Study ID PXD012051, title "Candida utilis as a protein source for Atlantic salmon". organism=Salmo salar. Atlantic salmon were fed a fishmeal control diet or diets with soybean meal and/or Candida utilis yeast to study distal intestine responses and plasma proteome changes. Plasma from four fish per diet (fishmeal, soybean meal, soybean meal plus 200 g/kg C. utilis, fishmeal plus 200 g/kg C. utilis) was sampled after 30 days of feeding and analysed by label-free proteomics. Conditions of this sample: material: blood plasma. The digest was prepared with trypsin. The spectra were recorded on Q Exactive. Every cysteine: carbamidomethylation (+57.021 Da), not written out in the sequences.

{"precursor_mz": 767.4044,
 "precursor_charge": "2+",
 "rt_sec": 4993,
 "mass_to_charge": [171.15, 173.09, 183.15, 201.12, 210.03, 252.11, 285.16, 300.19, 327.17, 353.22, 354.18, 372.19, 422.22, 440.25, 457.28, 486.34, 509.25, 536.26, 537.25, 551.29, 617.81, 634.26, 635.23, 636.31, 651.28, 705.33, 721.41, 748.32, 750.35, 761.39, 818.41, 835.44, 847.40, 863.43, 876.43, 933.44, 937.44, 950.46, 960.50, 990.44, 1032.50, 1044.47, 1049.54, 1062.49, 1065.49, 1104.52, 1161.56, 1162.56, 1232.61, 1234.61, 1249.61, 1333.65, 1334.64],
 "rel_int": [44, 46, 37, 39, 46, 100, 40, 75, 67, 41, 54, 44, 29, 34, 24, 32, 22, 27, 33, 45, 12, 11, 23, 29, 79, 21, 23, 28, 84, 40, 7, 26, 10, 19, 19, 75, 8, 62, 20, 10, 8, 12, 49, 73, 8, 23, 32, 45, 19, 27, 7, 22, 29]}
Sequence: IGNSLVDNGIHNPLA [0.99]
Elemental formula: C66H108N20O22 | Error: -0.3 ppm | Matched intensity: 31% | Bonds covered: 7 of 14 | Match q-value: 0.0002 | Specificity: one end was not made by the enzyme | Residues whose order the peaks leave open: I1-N3, N8-I10, H11-N12, P13-A15
Assigned peaks: 285.16 = b3 | 300.19 = y3 | 354.18 = b4-H2O | 372.19 = b4 | 422.22 = internal NGIH | 551.29 = y5 | 617.81 = b12(2+) | 818.41 = y8-NH3 | 835.44 = y8 | 933.44 = y9-NH3 | 950.46 = y9 | 1032.50 = y10-NH3 | 1049.54 = y10 | 1232.61 = y12-NH3 | 1234.61 = b12